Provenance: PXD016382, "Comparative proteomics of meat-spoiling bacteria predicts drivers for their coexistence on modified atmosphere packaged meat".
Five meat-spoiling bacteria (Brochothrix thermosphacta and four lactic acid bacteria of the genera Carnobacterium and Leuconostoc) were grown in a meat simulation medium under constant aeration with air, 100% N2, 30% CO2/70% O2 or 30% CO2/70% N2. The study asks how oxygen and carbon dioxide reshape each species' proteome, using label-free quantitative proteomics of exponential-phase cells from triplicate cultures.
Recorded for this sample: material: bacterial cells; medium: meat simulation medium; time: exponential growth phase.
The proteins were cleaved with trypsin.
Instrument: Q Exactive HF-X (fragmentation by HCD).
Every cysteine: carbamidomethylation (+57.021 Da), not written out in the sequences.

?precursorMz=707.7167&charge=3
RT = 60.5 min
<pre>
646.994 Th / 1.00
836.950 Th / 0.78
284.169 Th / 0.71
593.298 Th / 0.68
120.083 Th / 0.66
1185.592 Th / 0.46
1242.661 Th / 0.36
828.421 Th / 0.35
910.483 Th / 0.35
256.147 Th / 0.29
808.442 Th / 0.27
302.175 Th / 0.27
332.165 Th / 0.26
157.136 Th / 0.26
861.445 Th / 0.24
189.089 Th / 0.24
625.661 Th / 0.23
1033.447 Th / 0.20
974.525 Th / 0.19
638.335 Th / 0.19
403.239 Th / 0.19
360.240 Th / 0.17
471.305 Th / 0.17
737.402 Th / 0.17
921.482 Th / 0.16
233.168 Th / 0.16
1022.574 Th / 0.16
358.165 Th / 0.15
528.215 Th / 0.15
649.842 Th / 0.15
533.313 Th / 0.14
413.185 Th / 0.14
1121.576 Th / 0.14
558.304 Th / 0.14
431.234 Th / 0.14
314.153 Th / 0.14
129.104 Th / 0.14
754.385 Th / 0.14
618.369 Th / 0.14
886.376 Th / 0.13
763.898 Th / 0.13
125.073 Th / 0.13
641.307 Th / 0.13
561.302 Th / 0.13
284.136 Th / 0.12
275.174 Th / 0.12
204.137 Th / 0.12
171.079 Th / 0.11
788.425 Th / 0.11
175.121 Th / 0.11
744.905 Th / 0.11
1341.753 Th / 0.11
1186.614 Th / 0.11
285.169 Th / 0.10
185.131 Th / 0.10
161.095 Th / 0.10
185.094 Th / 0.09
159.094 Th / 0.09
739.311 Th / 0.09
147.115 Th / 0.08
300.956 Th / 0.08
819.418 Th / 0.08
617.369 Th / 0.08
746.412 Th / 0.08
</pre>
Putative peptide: STIFPSFVGYTIAVYDGRK (firm)
Modified residues: none
Calculated monoisotopic mass: 2120.0942 Da
Share of listed intensity explained: 35%
Bonds covered: 12 of 18
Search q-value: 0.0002
Observed mass: 2120.128 Da
Fragment assignments:
F immonium	120.08
y(1)-H2O	129.10
y(1)	147.12
a(2)	161.10
b(2)-H2O	171.08
b(2)	189.09
b(3)	302.18
int. FPS-H2O	314.15
int. FPS	332.17
y(3)	360.24
b(4)-H2O	431.23
y(5)	638.34
y(6)	737.40
y(13)^2	744.91
y(14)^2	788.43
y(7)	808.44
y(15)^2	836.95
y(16)^2	910.48
y(9)	1022.57
y(11)	1242.66
Probable second peptide in the scan: VHGSENDFFILDETLLDR [z=3] - y(1) 175.12, y(5) 617.37, b(7) 739.31, y(6) 746.41, y(7) 861.45, b(8) 886.38, y(8) 974.53, b(9) 1033.45